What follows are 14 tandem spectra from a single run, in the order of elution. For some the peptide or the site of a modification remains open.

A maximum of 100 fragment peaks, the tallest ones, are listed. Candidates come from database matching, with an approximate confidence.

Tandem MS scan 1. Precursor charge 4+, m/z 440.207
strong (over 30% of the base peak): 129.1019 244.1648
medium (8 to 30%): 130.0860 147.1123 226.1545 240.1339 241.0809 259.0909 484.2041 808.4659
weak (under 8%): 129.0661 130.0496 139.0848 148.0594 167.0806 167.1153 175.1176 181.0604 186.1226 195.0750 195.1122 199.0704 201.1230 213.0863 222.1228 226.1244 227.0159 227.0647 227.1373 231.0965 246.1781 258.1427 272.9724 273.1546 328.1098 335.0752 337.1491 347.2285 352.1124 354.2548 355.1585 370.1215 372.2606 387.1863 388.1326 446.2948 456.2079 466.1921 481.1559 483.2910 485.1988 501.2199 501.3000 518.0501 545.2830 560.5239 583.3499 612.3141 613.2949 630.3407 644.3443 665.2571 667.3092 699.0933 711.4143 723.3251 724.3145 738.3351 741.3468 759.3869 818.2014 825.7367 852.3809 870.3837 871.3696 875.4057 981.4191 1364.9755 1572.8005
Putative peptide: ED(-h2o)KEKEEEEEEKPK (prob. 0.55); else E(-h2o)DKEKEEEEEEKPK (prob. 0.30); else something else (prob. 0.15)
Peak labels for the first candidate: y1-H2O+ 129.1019 | y1-NH3+ 130.0860 | y1+ 147.1123 | a2+ 199.0704 | y2-H2O+ 226.1545 | b2+ 227.0647 | y2-NH3+ 227.1373 | y2+ 244.1648 | b3-H2O+ 337.1491 | b3+ 355.1585 | int. EEE-H2O 370.1215 | y3+ 372.2606 | int. EKE 387.1863 | int. EEE 388.1326 | a4+ 456.2079 | b4-H2O+ 466.1921 | y4-H2O+ 483.2910 | b4+ 484.2041 | y4+ 501.3000 | y5+ 630.3407 | b6-H2O+ 723.3251 | b6-NH3+ 724.3145 | b6+ 741.3468 | y6+ 759.3869 | b7-H2O+ 852.3809 | b7+ 870.3837 | b8-H2O+ 981.4191

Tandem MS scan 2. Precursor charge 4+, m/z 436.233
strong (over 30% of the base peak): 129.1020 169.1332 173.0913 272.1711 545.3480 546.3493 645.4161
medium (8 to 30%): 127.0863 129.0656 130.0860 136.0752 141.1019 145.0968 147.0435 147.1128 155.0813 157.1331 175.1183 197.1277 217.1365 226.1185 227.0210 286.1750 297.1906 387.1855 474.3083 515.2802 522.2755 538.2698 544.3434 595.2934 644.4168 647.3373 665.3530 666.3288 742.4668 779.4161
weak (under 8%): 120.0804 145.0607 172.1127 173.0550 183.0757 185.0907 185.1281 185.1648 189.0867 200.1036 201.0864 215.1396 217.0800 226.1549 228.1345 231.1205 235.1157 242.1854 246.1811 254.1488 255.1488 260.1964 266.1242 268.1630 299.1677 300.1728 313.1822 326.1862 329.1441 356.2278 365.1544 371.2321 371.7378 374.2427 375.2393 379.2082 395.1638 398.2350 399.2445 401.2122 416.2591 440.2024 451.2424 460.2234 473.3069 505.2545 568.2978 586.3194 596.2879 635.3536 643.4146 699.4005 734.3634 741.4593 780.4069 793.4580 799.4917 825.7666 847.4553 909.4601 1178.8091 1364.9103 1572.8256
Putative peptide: KH(cam)QALQAEIAGHEPR (prob. 0.35); else something else (prob. 0.65)
Peak labels: y1+ 175.1183 | y2+ 272.1711 | y3+ 401.2122 | b3+ 451.2424 | b4-NH3+ 505.2545 | b4+ 522.2755 | y4+ 538.2698 | y5+ 595.2934 | b5+ 635.3536 | y6+ 666.3288 | y7+ 779.4161

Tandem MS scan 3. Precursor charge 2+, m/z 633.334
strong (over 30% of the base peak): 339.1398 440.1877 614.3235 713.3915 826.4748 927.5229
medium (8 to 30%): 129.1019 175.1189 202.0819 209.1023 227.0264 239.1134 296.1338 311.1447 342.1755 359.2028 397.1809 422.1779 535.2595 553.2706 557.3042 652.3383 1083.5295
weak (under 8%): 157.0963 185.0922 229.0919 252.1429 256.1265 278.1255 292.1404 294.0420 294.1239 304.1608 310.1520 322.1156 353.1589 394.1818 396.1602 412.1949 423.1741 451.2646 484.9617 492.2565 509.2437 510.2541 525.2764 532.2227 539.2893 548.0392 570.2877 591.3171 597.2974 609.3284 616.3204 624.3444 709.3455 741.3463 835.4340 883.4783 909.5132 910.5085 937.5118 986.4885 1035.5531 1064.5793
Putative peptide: (carb)-SAHTLVGPTPSR (prob. 0.90)
Peak labels: int. VG-CO 129.1019 | int. VG 157.0963 | y1+ 175.1189 | int. PS 185.0922 | b2+ 202.0819 | int. AH 209.1023 | int. HT 239.1134 | int. GPT 256.1265 | int. AHT-H2O 292.1404 | int. AHT 310.1520 | a3+ 311.1447 | b3+ 339.1398 | y3-NH3+ 342.1755 | y3+ 359.2028 | a4+ 412.1949 | b4-H2O+ 422.1779 | b4+ 440.1877 | int. HTLV 451.2646 | a5+ 525.2764 | b5-H2O+ 535.2595 | y5-H2O+ 539.2893 | b5+ 553.2706 | y5+ 557.3042 | y6-NH3+ 597.2974 | y6+ 614.3235 | a6+ 624.3444 | b6+ 652.3383 | y7+ 713.3915 | y8+ 826.4748 | y9-H2O+ 909.5132 | y9+ 927.5229 | y10+ 1064.5793

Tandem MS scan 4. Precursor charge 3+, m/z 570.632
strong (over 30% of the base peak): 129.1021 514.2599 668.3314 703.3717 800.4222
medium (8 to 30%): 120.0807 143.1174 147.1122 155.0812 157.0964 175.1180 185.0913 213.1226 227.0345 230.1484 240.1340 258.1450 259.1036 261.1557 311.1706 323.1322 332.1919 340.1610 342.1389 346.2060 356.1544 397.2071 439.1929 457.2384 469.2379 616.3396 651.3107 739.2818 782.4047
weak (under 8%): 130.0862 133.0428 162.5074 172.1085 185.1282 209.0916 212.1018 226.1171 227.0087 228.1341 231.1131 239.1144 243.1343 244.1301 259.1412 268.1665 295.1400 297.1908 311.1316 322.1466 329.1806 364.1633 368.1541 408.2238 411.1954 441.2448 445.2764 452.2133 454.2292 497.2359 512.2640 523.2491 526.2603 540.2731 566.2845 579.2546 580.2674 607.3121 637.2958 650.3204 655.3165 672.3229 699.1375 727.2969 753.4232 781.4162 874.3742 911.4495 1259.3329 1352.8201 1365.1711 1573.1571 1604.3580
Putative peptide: (cam)-VTAQGPGLEPSGNIANK (prob. 0.90)
Peak labels: a1+ 129.1021 | y1-NH3+ 130.0862 | y1+ 147.1122 | int. GP 155.0812 | b1+ 157.0964 | int. PS 185.0913 | int. IA 185.1282 | int. GPG 212.1018 | int. NI 228.1341 | a2+ 230.1484 | b2-H2O+ 240.1340 | int. LE 243.1343 | y2-NH3+ 244.1301 | b2+ 258.1450 | int. SGN 259.1036 | y2+ 261.1557 | int. PGL 268.1665 | b3-H2O+ 311.1706 | b3+ 329.1806 | y3+ 332.1919 | int. QGPG 340.1610 | int. PSGN 356.1544 | int. PGLE 397.2071 | y4+ 445.2764 | b4+ 457.2384 | int. PSGNI 469.2379 | b5-NH3+ 497.2359 | b5+ 514.2599 | int. PSGNIA 540.2731 | y6+ 616.3396 | b7-H2O+ 650.3204 | b7-NH3+ 651.3107 | b7+ 668.3314 | y7+ 703.3717 | a8+ 753.4232 | b8+ 781.4162 | y8-H2O+ 782.4047 | y8+ 800.4222 | y9-H2O+ 911.4495

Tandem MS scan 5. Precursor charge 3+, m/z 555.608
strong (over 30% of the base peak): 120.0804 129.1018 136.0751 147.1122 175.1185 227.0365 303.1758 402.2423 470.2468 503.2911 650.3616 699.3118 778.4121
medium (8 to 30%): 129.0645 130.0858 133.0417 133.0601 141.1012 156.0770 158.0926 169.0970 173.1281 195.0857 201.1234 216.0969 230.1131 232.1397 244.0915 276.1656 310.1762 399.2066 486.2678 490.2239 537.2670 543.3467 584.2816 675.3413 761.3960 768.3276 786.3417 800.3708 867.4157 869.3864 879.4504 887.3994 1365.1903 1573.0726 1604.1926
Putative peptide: (cam)-GRGAANDSTQFTVAGR (prob. 0.70); else something else (prob. 0.30)
Peak labels: F immonium 120.0804 | int. GA 129.0645 | b3-NH3++ 156.0770 | y1-NH3+ 158.0926 | int. TV-CO 173.1281 | y1+ 175.1185 | int. TV 201.1234 | int. TQ 230.1131 | y2+ 232.1397 | y3+ 303.1758 | b4+ 399.2066 | y4+ 402.2423 | b5+ 470.2468 | y5-NH3+ 486.2678 | y5+ 503.2911 | b6+ 584.2816 | y6+ 650.3616 | b7+ 699.3118 | y7-NH3+ 761.3960 | b8-H2O+ 768.3276 | y7+ 778.4121 | b8+ 786.3417 | b9-H2O+ 869.3864 | y8+ 879.4504 | b9+ 887.3994

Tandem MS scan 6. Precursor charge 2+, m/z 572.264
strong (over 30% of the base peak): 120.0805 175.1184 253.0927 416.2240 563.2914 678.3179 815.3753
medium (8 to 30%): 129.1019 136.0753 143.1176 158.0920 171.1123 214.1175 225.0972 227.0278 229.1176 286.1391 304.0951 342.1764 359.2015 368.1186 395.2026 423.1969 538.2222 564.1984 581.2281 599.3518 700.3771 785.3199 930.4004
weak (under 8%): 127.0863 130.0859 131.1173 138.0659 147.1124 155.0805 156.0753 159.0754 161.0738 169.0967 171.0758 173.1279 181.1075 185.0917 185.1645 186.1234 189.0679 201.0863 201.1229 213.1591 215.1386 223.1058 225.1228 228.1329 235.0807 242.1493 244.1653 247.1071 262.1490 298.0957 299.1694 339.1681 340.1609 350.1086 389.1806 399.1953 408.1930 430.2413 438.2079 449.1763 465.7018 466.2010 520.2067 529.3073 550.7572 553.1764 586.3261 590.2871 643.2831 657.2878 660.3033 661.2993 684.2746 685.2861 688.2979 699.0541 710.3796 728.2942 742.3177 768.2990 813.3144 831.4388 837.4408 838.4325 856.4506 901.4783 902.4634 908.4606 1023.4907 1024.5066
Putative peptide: (carb)-GLDHDFGPSR (prob. 0.85); else something else (prob. 0.15)
Peak labels: F immonium 120.0805 | int. GP-CO 127.0863 | int. GP 155.0805 | y1-NH3+ 158.0920 | y1+ 175.1184 | int. PS 185.0917 | a2+ 186.1234 | int. LD-CO 201.1229 | b2+ 214.1175 | int. DH-CO 225.0972 | int. LD 229.1176 | int. DH 253.0927 | y2+ 262.1490 | y3-NH3+ 342.1764 | y3+ 359.2015 | int. DHD 368.1186 | int. FGPS 389.1806 | y4-NH3+ 399.1953 | y7++ 408.1930 | y4+ 416.2240 | a4+ 438.2079 | y8++ 465.7018 | b4+ 466.2010 | y5+ 563.2914 | b5+ 581.2281 | y6-H2O+ 660.3033 | y6-NH3+ 661.2993 | y6+ 678.3179 | b6+ 728.2942 | b7+ 785.3199 | y7+ 815.3753 | y8+ 930.4004

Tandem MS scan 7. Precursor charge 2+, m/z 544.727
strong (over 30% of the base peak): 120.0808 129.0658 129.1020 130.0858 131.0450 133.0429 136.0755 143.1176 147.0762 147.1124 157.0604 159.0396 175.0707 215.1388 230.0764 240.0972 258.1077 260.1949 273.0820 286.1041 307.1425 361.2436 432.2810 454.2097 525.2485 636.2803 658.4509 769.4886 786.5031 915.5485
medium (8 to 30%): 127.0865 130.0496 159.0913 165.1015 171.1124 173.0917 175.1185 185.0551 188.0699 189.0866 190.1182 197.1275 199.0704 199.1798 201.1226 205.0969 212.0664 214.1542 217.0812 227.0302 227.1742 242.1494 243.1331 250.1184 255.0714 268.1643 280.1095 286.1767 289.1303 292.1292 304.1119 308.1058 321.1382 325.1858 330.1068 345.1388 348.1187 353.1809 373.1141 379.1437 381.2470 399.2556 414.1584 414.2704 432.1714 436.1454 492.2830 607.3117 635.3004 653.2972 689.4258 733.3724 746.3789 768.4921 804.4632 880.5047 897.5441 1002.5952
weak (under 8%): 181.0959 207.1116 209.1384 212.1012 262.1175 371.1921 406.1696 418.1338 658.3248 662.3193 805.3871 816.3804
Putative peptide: (carb)-DNYQAFC(cam)K (prob. 0.85); else something else (prob. 0.15)
Peak labels: F immonium 120.0808 | y1-H2O+ 129.1020 | y1-NH3+ 130.0858 | a1+ 131.0450 | C(cam) immonium 133.0429 | Y immonium 136.0755 | y1+ 147.1124 | b1+ 159.0396 | b2-H2O+ 255.0714 | b2+ 273.0820 | y2-H2O+ 289.1303 | y2+ 307.1425 | int. AFC(cam) 379.1437 | int. NYQ 406.1696 | b3-H2O+ 418.1338 | b3+ 436.1454 | y3+ 454.2097 | y4+ 525.2485 | y5-NH3+ 636.2803

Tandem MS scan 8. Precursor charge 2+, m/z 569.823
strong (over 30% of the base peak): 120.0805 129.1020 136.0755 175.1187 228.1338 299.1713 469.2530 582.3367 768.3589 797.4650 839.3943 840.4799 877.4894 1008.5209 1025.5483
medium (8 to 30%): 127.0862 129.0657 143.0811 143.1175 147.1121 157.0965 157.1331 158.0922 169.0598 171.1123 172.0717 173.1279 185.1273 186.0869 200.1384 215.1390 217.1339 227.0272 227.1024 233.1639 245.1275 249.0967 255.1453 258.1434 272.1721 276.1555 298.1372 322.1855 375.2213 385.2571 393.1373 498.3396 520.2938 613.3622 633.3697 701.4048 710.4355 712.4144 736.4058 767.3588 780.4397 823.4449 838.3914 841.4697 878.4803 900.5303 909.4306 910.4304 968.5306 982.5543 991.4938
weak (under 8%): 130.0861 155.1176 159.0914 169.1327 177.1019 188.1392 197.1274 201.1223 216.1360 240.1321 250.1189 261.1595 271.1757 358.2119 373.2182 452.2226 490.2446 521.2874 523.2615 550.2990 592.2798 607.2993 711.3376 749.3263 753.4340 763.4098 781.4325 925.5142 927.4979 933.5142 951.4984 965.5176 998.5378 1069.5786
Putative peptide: IGQSK(carb)IFFR (prob. 0.90)
Peak labels: F immonium 120.0805 | a2+ 143.1175 | y1-NH3+ 158.0922 | b2+ 171.1123 | y1+ 175.1187 | a3+ 271.1757 | b3+ 299.1713 | y2+ 322.1855 | y3-NH3+ 452.2226 | y3+ 469.2530 | y4+ 582.3367 | y5-NH3+ 736.4058 | y5+ 753.4340 | y6-NH3+ 823.4449 | y6+ 840.4799 | y7-NH3+ 951.4984 | y7+ 968.5306 | y8-NH3+ 1008.5209 | y8+ 1025.5483

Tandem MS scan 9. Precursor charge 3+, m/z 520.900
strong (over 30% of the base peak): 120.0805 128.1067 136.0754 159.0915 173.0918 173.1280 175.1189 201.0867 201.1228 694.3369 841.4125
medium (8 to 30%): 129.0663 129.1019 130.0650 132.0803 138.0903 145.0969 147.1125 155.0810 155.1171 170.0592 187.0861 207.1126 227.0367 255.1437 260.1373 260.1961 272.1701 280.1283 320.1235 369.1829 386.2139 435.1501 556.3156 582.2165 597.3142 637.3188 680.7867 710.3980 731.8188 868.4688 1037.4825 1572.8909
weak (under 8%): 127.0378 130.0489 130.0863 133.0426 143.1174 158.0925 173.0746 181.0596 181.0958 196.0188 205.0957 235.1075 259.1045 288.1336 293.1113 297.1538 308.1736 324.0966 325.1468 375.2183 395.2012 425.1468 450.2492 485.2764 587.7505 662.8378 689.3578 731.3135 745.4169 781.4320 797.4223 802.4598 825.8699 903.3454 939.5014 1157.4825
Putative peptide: VTWDSSFC(cam)AVNPR with a sodium ion in place of a proton (+21.982 Da) (unlocalised) (prob. 0.90)
Peak labels: F immonium 120.0805 | C(cam) immonium 133.0426 | y1-NH3+ 158.0925 | W immonium 159.0915 | a2+ 173.1280 | y1+ 175.1189 | b2+ 201.1228 | y2-NH3+ 255.1437 | y2+ 272.1701 | y3-NH3+ 369.1829 | y3+ 386.2139 | y4+ 485.2764 | y5+ 556.3156 | y10++ 587.7505 | y11++ 680.7867 | y12++ 731.3135 | y12++ M+1 731.8188 | y9+ 1037.4825 | b10-H2O+ 1157.4825

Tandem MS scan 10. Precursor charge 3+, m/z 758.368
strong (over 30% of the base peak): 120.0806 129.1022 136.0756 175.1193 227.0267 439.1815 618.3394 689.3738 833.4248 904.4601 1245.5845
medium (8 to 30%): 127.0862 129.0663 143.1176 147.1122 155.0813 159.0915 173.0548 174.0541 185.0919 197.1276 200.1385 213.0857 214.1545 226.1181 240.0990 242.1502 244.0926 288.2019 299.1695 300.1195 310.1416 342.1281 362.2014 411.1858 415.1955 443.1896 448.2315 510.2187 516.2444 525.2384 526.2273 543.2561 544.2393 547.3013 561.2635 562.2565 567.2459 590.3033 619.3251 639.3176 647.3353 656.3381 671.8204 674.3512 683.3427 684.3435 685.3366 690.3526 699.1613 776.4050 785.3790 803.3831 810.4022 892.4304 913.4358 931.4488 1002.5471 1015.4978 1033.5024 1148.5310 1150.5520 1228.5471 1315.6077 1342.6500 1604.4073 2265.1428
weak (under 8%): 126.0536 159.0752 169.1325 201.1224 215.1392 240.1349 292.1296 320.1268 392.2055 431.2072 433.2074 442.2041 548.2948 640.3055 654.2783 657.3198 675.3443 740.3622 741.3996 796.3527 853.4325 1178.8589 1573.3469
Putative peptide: QIW(diox)TLEQPPDEAGSAAVC(cam)LR (prob. 0.90)
Peak labels: int. AG 129.0663 | int. SA 159.0752 | W immonium 159.0915 | y1+ 175.1193 | int. PD-CO 185.0919 | int. TL-H2O 197.1276 | int. PD 213.0857 | a2+ 214.1545 | int. TL 215.1392 | int. QP 226.1181 | b2+ 242.1502 | y2+ 288.2019 | int. PDE 342.1281 | int. IW(diox)T-H2O 415.1955 | y3-NH3+ 431.2072 | int. IW(diox)T 433.2074 | int. PPDE 439.1815 | b3-H2O+ 442.2041 | b3-NH3+ 443.1896 | y3+ 448.2315 | int. PPDEA 510.2187 | b4-H2O+ 543.2561 | b4-NH3+ 544.2393 | y4+ 547.3013 | b4+ 561.2635 | y5+ 618.3394 | b5-H2O+ 656.3381 | b5-NH3+ 657.3198 | y13++ 671.8204 | b5+ 674.3512 | y6+ 689.3738 | y7+ 776.4050 | b6-H2O+ 785.3790 | b6+ 803.3831 | y8+ 833.4248 | y9+ 904.4601 | b7-H2O+ 913.4358 | b7+ 931.4488 | y10-H2O+ 1015.4978 | y10+ 1033.5024 | y11+ 1148.5310 | y12-NH3+ 1228.5471 | y12+ 1245.5845 | y13+ 1342.6500

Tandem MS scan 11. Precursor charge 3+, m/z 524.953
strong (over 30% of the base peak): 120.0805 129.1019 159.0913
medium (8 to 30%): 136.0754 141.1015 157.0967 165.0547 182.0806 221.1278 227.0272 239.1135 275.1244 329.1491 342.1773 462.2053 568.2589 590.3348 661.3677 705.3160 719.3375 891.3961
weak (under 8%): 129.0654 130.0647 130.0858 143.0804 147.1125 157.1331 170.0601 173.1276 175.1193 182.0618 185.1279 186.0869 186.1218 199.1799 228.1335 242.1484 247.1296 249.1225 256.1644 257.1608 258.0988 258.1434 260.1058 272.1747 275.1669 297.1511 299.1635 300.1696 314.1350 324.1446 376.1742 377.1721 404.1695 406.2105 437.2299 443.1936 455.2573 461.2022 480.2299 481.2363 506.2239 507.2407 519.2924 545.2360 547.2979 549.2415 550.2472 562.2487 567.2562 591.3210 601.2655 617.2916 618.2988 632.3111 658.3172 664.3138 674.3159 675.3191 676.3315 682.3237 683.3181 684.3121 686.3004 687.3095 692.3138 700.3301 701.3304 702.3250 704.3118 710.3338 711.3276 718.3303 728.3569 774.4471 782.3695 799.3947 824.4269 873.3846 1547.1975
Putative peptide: (cam)-VGQLSEGAIAAIMQK (prob. 0.70); else something else (prob. 0.30)
Peak labels: a1+ 129.1019 | y1-NH3+ 130.0858 | y1+ 147.1125 | b1+ 157.0967 | a2+ 186.1218 | int. GAI 242.1484 | int. AIA 256.1644 | y2-H2O+ 257.1608 | y2-NH3+ 258.1434 | y2+ 275.1669 | b3+ 342.1773 | y3+ 406.2105 | b4+ 455.2573 | y4+ 519.2924 | y5+ 590.3348 | y6+ 661.3677 | b7-H2O+ 710.3338 | b7-NH3+ 711.3276 | b7+ 728.3569 | y7+ 774.4471 | b8-NH3+ 782.3695 | b8+ 799.3947

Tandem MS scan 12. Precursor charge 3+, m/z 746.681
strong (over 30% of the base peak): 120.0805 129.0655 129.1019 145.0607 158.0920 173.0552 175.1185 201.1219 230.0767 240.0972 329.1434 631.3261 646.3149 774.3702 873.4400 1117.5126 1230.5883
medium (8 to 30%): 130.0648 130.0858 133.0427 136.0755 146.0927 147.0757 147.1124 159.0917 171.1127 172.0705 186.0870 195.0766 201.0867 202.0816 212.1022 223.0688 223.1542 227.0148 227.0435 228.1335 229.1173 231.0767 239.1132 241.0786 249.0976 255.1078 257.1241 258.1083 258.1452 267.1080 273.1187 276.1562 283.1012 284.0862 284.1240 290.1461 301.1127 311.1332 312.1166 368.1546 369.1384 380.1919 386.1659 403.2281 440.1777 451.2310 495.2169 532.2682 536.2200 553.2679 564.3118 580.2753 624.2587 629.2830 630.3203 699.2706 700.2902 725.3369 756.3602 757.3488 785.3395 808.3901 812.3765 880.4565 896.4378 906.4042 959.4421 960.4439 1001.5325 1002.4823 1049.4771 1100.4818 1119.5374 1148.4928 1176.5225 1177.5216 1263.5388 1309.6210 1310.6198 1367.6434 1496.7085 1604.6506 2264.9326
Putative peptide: not identified

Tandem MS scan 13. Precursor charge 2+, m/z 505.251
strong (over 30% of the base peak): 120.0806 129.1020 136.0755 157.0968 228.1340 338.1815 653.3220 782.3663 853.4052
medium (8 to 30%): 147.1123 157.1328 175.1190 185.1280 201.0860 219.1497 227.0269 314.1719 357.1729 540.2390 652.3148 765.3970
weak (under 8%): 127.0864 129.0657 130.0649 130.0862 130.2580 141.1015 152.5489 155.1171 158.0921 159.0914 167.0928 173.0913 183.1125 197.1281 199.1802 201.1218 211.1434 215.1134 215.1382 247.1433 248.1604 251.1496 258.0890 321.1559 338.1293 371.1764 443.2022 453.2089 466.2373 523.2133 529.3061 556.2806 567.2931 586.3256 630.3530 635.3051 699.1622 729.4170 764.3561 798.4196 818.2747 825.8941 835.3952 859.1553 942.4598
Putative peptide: (carb)-LAELSDYR (prob. 0.90)
Peak labels: a1+ 129.1020 | Y immonium 136.0755 | b1+ 157.0968 | y1-NH3+ 158.0921 | int. AE-CO 173.0913 | y1+ 175.1190 | int. LS-H2O 183.1125 | int. AE 201.0860 | int. LS 201.1218 | b2+ 228.1340 | int. AEL 314.1719 | y2-NH3+ 321.1559 | y2+ 338.1815 | b3+ 357.1729 | y3+ 453.2089 | y4-NH3+ 523.2133 | y4+ 540.2390 | y5-H2O+ 635.3051 | y5+ 653.3220 | y6-H2O+ 764.3561 | y6+ 782.3663 | y7+ 853.4052

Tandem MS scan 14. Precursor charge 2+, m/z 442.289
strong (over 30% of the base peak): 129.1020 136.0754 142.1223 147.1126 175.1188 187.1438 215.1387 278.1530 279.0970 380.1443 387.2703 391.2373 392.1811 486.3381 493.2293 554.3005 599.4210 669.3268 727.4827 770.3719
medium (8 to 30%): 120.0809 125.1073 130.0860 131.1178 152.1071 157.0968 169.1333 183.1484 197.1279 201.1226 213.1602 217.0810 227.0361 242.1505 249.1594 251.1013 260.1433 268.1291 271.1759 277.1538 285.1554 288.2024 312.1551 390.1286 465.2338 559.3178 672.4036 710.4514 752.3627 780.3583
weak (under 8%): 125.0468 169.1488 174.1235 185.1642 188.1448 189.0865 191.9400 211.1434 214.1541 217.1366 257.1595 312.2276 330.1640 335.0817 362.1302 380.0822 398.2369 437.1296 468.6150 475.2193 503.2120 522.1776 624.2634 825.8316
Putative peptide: (carb)-LQLVVLR (prob. 0.90)
Peak labels: a1+ 129.1020 | b1+ 157.0968 | y1+ 175.1188 | a2+ 257.1595 | b2-NH3+ 268.1291 | y2-NH3+ 271.1759 | b2+ 285.1554 | y2+ 288.2024 | int. LVV 312.2276 | y3+ 387.2703 | b3+ 398.2369 | y4+ 486.3381 | y5+ 599.4210 | y6-NH3+ 710.4514 | y6+ 727.4827

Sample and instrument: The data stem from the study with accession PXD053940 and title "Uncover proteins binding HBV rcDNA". The origin of the sample is Homo sapiens. Sample details: strain: HepG2-NTCP-K7; material: cell extract; time: 5 min; extract: streptavidin bead pull-down, urea elution. Proteolysis was carried out with trypsin. The instrument in this experiment was Orbitrap Exploris 480; ions were fragmented by HCD.